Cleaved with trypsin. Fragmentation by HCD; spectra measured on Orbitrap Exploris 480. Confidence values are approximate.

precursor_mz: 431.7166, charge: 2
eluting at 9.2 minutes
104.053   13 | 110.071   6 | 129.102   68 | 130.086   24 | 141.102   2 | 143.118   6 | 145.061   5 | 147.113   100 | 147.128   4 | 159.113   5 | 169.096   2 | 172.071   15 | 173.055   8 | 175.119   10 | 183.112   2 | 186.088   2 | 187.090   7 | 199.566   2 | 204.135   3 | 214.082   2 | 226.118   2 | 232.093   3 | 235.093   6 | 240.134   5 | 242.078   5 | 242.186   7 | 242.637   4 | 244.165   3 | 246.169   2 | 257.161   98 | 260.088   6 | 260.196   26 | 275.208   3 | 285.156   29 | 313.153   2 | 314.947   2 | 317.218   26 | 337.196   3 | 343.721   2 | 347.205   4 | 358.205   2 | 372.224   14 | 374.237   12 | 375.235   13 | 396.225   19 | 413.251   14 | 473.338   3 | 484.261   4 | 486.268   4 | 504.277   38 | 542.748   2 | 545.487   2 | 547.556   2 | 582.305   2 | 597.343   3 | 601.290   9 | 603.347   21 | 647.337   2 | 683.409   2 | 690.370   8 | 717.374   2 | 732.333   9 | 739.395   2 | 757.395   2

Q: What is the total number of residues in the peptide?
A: It contains 8 residues.

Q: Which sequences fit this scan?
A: DGSVETVR
ID confidence: 0.99

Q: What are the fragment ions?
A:
145.061: a2
173.055: b2
175.119: y1
232.093: a3
242.078: b3-18
257.161: y2-17
260.088: b3
358.205: y3-17
375.235: y3
486.268: y4-18
504.277: y4
603.347: y5

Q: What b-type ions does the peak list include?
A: b2 and b3.

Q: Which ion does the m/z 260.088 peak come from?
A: mz=260.088; ion=b3; description=the first 3 residues (DGS), charge 1+

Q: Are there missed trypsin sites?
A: None were missed.